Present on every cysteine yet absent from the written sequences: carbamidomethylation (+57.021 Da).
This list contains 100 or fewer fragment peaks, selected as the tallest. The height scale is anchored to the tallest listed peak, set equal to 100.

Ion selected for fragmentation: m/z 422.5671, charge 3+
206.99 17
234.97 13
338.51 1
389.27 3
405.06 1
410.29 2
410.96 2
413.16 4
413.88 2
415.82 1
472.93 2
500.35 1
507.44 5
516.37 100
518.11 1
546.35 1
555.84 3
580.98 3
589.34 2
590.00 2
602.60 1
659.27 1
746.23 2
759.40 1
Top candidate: SFSNAGLSIGGKK
P(correct): 99%
Lower-ranked matches: none in contention
PTMs: none; Molecular formula: C55H92N16O18; Share of listed intensity explained: 83%; Cleavages seen: 6 of 12; Protein match: Alpha-1,3-galactosidase B (glaB, B2UNU8); Location: 91-103; Measured neutral mass: 1264.679 Da; Order taken from the database: N4-A5, G6-L7, S8-I9, G10-K13
Peak identities:
206.99,a2
234.97,b2 or y7 3+
389.27,y4
472.93,y10 2+
516.37,y11 2+
580.98,y12-H2O 2+
589.34,y6
590.00,y12 2+
759.40,y8

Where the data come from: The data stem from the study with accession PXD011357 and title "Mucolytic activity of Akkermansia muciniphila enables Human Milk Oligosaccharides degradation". Taxonomy: Akkermansia muciniphila ATCC BAA-835. Sample conditions: strain: Muc T (ATCC BAA-835); material: cells; genotype: wild type; medium: basal medium with 0.5% purified mucin; time: 15 h. The proteins underwent trypsin digestion. Run on LTQ Orbitrap, fragmented with CID. Fragment masses are of low resolution, good to about 0.5 m/z.